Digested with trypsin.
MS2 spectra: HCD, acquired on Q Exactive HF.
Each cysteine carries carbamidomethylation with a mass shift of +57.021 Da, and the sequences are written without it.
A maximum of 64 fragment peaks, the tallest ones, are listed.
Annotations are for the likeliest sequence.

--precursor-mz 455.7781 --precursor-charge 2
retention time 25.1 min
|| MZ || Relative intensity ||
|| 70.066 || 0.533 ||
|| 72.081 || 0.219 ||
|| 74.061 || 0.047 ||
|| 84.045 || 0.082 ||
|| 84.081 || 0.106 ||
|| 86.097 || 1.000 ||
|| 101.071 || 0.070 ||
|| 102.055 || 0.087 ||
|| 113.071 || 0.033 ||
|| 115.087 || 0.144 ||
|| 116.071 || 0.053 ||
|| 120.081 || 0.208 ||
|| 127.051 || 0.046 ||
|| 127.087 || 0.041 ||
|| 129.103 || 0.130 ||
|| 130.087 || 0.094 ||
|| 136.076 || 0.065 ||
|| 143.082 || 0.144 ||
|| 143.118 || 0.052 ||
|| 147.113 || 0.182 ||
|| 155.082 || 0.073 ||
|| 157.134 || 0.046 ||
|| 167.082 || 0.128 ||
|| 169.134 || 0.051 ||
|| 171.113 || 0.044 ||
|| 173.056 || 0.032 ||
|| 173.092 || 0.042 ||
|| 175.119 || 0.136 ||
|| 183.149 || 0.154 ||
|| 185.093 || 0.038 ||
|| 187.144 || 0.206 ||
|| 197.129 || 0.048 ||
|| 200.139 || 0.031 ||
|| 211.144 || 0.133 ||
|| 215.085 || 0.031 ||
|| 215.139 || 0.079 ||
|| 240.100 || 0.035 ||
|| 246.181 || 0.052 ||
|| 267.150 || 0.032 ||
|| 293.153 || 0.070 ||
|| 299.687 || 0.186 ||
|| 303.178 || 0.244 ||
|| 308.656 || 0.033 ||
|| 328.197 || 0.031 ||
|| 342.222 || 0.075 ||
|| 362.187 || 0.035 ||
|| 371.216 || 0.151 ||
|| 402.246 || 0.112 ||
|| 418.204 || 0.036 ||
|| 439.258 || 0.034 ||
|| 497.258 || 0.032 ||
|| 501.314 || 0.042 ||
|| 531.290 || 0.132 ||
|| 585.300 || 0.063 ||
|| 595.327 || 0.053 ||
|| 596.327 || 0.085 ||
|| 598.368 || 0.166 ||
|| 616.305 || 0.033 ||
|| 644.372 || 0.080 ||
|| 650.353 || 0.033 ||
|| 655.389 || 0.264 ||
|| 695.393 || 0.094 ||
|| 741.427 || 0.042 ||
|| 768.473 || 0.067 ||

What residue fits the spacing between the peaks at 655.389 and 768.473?
The difference is 113.084, which corresponds to leucine or isoleucine (L/I), residue mass 113.084.

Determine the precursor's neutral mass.
Computed: 909.542 Da. Method: (m/z − 1.00728) × 2.

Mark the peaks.
70.066: immonium P; 72.081: immonium V; 86.097: immonium L/I; 115.087: a(2); 127.087: int. GP-CO; 143.082: b(2); 143.118: int. LG-CO; 155.082: int. GP; 169.134: int. PV-CO; 171.113: int. LG; 175.119: y(1); 197.129: int. PV; 299.687: y(6)++; 303.178: y(3); 328.197: y(7)++; 402.246: y(4); 501.314: y(5); 598.368: y(6); 655.389: y(7); 768.473: y(8)

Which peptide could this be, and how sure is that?
AALGPVVGAR
Match probability: 0.99

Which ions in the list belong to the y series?
y1, y3, y4, y5, y6, y7 and y8.

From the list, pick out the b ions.
b2.